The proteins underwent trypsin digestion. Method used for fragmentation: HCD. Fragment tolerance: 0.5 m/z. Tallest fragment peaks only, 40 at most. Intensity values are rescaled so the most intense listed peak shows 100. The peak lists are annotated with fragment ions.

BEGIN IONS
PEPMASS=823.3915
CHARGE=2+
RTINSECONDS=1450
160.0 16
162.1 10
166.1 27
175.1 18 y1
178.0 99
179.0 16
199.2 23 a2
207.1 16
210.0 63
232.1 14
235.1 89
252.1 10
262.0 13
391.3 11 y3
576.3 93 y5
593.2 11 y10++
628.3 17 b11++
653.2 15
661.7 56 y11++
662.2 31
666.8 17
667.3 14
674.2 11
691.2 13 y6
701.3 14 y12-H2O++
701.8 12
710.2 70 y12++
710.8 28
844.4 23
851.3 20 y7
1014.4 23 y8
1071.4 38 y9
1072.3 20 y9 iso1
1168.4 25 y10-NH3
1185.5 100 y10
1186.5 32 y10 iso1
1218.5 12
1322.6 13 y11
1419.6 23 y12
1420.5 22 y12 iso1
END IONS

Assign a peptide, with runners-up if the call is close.
1. LIPHNGYC(+57.02)DGKSER - 0.99

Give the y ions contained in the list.
y1, y3, y5, y6, y7, y8, y9, y10, y11 and y12.

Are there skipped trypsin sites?
It contains 1, located after K11.